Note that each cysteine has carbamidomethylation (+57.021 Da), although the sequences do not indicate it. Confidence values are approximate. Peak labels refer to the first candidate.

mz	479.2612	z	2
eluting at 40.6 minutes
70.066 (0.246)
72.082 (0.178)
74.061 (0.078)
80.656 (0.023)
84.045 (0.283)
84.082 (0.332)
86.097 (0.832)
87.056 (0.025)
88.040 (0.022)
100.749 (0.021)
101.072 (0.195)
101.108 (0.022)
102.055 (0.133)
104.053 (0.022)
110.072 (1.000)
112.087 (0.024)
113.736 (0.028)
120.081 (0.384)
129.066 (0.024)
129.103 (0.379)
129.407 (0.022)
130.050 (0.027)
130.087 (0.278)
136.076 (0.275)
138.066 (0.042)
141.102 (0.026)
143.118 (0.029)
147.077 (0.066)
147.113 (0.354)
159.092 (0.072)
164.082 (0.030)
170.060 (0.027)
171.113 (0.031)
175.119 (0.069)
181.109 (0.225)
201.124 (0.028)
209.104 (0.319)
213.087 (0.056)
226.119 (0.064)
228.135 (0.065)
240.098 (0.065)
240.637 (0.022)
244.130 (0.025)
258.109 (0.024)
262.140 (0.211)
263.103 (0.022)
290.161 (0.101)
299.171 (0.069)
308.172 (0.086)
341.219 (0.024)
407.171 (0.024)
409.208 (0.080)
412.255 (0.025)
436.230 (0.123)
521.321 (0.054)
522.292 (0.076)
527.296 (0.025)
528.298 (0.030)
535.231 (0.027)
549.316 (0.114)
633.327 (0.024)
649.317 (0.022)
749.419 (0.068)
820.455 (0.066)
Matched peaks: immonium H (110.072), immonium L/I (86.097), immonium F (120.081), y1-H2O (129.103), y1 (147.113), immonium K-NH3 (84.082), b2 (209.104), immonium Q-NH3 (84.045), y1-NH3 (130.087), a2 (181.109), y2 (262.140), immonium Q (101.072), immonium V (72.082), b4 (436.230), b5 (549.316), b3-H2O (290.161), b3 (308.172), y3 (409.208), y4 (522.292), AVQ internal (299.171), y6 (749.419), y7 (820.455), VQ internal (228.135), a5 (521.321), AV internal (171.113), AV-CO internal (143.118), AVQL internal (412.255), y2-H2O (244.130), VQL internal (341.219), y5-NH3 (633.327), FD internal (263.103), immonium D (88.040), immonium K (101.108)
Match: HAVQLFDK
Reliability: secure, 99%
Elemental formula: C44H68N12O12; Calculated mass: 956.5080 Da; Mass error: -0.1 ppm; Explained intensity: 79%; Bonds covered: 7 of 7; Neutral mass: 956.508 Da

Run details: Proteins were subjected to digestion with trypsin. Instrument: Q Exactive.